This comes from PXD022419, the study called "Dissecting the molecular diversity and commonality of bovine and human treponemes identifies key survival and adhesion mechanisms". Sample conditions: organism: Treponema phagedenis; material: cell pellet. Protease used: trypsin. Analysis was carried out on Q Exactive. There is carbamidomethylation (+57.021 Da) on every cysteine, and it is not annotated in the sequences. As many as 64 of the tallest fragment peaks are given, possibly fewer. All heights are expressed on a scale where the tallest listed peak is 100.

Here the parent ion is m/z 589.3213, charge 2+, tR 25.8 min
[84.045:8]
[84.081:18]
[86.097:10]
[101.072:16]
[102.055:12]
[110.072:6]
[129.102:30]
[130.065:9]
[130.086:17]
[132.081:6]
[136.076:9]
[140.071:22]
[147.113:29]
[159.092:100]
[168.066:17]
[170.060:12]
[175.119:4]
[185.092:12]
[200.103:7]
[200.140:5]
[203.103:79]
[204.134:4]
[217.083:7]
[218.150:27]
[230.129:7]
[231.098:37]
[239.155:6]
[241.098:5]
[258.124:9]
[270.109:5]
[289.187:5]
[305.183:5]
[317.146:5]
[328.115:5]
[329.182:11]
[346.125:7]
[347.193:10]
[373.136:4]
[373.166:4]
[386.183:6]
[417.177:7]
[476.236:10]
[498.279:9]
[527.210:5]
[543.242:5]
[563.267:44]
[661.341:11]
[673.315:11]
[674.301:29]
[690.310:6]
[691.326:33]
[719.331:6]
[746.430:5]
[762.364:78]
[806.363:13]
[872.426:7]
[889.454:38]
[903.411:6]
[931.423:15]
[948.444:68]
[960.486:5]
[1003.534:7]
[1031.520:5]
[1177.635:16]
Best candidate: RAGNVYLDAAK
Conf.: 99%
Close rivals: nothing close
Mods: none | Calculated monoisotopic mass: 1176.6251 Da | Mass error: +2.5 ppm | Share of listed intensity explained: 24% | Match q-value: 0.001 | Order not shown by the fragments: R1-V5, L7-D8
Peak identities: 84.081 is imm(K-NH3), 86.097 is imm(L/I), 129.102 is y1-H2O, 130.086 is y1-NH3, 136.076 is imm(Y), 147.113 is y1, 200.140 is y2-H2O, 218.150 is y2, 289.187 is y3, 498.279 is b5, 661.341 is b6, 872.426 is b8-NH3, 889.454 is b8, 960.486 is b9, 1003.534 is a10, 1031.520 is b10, 1177.635 is parent
Another precursor seems to contribute: TEWAQSEEAK (2+), giving 231.098 is b2, 347.193 is y3, 417.177 is b3, 476.236 is y4, 563.267 is y5, 691.326 is y6, 762.364 is y7, 948.444 is y8